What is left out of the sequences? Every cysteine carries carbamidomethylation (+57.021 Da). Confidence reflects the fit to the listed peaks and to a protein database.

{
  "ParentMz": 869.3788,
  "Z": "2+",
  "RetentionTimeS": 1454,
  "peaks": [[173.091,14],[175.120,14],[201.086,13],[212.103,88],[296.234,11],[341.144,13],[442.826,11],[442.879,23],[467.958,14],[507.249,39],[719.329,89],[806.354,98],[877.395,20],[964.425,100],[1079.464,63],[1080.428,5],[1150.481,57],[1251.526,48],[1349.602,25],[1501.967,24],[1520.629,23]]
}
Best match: GTAEQTADSASPDSSASR (99%)
Theoretical neutral mass: 1736.7449 Da; Error: -1.1 ppm; Bonds covered: 9 of 17; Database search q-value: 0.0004; Observed mass: 1736.743 Da
Fragment matches: 173.09 int. TA | 175.12 y(1) | 201.09 int. AE | 212.10 b(3)-H2O | 341.14 b(4)-H2O | 507.25 y(5) | 719.33 y(7) | 806.35 y(8) | 877.40 y(9) | 964.43 y(10) | 1079.46 y(11) | 1150.48 y(12) | 1251.53 y(13)

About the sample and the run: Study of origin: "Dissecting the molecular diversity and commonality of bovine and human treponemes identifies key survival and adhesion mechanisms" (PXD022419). Conditions of this sample: material: cell pellet. The digestion used trypsin. Data were collected on Q Exactive.